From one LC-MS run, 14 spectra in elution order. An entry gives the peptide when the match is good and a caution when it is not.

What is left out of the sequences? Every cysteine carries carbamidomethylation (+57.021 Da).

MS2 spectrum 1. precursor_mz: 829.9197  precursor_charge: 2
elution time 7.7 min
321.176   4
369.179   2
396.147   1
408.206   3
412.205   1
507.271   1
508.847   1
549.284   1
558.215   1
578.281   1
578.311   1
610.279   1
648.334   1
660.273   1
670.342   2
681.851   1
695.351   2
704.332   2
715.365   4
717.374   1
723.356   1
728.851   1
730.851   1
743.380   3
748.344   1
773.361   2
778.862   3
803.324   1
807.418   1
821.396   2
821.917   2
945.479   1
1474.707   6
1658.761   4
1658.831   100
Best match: unknown

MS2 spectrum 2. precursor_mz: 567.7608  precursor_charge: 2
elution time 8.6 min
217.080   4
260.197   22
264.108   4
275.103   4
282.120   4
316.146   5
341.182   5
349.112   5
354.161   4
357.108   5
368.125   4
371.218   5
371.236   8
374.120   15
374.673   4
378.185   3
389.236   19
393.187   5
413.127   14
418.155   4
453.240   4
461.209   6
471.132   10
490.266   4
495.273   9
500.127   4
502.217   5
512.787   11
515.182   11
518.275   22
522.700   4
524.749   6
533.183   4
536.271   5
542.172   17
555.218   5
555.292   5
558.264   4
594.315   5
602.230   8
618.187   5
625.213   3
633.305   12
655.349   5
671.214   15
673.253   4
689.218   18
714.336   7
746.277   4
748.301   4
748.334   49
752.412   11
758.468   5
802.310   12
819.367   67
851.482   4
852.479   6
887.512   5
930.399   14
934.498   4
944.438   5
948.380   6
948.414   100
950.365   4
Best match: unassigned

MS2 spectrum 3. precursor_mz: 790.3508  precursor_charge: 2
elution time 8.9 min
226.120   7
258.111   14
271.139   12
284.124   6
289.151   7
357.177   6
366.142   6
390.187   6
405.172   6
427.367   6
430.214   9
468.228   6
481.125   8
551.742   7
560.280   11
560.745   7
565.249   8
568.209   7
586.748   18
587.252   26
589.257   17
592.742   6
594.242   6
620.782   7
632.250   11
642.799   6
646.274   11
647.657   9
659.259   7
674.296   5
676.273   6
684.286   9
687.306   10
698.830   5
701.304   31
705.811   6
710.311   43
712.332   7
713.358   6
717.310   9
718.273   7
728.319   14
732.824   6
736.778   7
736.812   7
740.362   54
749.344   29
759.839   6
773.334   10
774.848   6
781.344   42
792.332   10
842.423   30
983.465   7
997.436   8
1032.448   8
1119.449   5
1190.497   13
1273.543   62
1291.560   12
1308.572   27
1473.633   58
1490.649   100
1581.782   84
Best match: no peptide assigned

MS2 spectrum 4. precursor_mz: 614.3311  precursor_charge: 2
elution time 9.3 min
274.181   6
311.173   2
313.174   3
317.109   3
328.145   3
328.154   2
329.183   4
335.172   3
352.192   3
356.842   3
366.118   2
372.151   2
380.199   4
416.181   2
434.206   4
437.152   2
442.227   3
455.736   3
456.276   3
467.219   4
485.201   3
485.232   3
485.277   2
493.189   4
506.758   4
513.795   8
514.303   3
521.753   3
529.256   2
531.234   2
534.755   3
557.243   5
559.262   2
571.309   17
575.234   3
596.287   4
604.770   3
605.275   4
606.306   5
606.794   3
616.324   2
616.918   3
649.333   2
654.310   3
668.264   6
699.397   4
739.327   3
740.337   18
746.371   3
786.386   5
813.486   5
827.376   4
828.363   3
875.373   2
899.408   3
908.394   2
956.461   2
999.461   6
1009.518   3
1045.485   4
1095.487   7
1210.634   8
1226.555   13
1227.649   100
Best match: unassigned

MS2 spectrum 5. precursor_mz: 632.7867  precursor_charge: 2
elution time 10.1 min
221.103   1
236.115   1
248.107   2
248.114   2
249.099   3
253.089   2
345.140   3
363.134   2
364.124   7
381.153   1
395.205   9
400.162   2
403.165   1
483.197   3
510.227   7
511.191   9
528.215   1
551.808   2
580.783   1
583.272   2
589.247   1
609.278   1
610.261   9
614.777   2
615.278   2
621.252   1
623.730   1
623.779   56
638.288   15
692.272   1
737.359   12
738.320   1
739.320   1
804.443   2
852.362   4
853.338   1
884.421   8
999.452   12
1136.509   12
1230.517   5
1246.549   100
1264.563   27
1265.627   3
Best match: unknown

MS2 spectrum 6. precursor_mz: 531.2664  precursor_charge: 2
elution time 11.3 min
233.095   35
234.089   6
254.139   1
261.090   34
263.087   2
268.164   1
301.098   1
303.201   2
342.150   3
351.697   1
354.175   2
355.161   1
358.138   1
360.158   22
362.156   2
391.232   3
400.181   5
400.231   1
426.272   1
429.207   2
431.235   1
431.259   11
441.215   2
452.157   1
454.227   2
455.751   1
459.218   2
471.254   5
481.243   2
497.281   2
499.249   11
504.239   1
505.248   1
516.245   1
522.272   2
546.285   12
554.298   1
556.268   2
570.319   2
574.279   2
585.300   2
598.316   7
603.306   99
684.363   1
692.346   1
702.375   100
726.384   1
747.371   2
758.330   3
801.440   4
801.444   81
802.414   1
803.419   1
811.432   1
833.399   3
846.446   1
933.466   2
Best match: unidentified

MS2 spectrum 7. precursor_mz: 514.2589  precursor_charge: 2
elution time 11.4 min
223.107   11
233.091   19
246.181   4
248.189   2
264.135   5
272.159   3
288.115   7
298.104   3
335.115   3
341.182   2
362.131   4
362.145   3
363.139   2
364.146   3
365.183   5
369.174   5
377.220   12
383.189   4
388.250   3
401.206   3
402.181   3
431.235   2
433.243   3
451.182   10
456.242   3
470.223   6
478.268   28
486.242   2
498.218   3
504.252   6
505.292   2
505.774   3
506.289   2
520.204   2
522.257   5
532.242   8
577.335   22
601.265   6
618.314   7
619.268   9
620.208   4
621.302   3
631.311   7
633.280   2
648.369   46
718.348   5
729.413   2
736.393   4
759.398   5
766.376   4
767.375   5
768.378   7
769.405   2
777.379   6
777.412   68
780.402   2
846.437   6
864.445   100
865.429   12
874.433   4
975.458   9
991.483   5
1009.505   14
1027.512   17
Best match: no confident match

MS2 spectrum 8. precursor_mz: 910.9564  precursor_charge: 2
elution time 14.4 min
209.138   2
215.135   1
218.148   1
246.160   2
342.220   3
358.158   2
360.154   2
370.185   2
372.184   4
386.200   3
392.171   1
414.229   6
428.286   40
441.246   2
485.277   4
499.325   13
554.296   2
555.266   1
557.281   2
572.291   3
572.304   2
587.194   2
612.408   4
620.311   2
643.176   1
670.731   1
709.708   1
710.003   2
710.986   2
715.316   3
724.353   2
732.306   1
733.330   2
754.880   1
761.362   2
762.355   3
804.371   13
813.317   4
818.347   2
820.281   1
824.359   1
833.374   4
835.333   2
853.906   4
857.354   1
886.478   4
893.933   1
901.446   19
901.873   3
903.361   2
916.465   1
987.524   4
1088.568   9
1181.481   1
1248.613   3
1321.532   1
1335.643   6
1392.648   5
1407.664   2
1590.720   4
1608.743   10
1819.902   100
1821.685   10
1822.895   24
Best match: unassigned

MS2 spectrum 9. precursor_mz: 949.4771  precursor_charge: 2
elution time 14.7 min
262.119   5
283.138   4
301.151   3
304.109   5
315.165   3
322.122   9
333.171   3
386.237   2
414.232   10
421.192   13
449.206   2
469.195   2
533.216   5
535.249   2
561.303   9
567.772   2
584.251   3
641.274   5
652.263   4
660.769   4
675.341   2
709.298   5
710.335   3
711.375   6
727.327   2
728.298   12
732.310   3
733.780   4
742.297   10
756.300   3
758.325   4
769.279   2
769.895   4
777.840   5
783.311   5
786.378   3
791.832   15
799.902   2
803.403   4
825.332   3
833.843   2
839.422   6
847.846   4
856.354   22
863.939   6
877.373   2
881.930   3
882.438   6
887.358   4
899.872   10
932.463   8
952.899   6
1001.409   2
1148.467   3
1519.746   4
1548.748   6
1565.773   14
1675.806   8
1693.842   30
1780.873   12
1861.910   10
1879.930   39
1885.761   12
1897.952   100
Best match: unknown

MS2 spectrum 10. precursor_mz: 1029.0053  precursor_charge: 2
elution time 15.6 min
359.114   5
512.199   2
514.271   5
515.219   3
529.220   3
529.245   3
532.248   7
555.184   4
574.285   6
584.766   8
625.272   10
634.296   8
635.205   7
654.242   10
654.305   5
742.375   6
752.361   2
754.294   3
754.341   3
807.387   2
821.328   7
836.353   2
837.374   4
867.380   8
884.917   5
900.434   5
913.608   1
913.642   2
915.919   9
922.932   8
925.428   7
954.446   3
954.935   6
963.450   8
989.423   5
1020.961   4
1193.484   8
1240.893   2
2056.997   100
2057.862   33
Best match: no confident match

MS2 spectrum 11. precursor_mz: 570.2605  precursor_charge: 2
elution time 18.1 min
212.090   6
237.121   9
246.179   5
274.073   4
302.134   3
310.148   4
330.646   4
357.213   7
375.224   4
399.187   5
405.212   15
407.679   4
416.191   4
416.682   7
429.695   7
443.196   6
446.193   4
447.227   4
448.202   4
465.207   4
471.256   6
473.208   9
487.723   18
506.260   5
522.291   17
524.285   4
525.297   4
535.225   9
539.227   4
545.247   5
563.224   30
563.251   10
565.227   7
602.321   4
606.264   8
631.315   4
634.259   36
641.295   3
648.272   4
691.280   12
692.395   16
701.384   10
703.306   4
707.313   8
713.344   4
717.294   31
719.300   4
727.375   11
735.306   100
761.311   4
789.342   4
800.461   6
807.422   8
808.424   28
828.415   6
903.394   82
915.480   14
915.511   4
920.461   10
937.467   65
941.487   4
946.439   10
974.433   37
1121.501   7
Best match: no confident match

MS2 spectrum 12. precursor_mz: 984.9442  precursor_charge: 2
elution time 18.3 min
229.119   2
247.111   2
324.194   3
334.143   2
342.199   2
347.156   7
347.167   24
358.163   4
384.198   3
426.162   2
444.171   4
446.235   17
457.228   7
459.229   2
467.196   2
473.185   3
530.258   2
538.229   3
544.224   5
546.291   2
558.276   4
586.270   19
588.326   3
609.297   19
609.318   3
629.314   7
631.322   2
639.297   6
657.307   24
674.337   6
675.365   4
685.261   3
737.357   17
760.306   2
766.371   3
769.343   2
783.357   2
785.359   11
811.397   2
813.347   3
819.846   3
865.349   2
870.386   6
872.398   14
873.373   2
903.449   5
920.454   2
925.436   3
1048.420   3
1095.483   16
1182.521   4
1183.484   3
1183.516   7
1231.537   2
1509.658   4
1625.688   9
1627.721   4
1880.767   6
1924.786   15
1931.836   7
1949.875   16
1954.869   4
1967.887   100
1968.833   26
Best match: MESFLNENTPMSGAEAIK
Chance of being right: 0.50
Lower-ranked matches: anything else, 0.50
Explained peaks: 588.33 y6+, 675.37 y7+, 903.45 y9+, 811.40 y15++, 1509.66 b14+, 1048.42 b9-H2O+
Likely also present: DLIDEAQSNGWQYVGDR, 2+, precursor 983.45. Ions: 229.12 b2+, 342.20 b3+, 347.17 y3+, 446.24 y4+, 457.23 b4+, 586.27 b5+, 609.30 y5+, 657.31 b6+, 737.36 y6+, 785.36 b7+, 872.40 b8+

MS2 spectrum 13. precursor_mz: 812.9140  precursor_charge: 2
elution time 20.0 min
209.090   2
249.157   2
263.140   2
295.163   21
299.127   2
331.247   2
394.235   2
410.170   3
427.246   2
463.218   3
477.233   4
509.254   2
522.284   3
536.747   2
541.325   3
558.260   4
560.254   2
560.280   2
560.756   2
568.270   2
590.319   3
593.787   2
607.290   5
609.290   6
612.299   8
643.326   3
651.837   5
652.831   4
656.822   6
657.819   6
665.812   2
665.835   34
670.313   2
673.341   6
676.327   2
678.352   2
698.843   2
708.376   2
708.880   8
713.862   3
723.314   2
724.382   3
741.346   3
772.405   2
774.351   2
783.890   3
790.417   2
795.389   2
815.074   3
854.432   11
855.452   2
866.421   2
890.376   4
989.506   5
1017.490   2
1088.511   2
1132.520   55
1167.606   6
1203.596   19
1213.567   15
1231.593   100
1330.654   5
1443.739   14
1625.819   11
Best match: no confident match

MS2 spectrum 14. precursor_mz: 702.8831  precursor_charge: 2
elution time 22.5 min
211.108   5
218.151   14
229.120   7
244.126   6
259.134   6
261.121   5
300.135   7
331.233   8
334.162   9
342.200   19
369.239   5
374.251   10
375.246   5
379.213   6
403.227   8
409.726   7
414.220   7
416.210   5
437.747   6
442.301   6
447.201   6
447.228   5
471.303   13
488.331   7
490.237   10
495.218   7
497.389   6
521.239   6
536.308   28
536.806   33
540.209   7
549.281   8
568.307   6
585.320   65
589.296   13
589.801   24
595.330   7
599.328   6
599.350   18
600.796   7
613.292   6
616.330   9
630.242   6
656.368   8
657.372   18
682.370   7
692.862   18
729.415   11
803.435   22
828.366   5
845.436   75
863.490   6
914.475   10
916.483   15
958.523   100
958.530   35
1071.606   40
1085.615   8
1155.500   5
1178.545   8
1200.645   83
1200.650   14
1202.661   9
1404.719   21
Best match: unidentified

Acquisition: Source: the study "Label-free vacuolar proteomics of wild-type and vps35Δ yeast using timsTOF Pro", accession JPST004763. In terms of species, the sample is from Saccharomyces cerevisiae. Vacuoles were isolated from wild-type and vps35 deletion Saccharomyces cerevisiae grown to stationary phase and analysed by label-free proteomics. The aim was to identify retromer cargoes that accumulate in vacuoles when the retromer subunit Vps35 is missing. Sample conditions: strain: BY4741; material: isolated vacuoles; genotype: vps35 deletion; time: stationary phase. Proteolytic enzyme: trypsin. The data come from timsTOF Pro.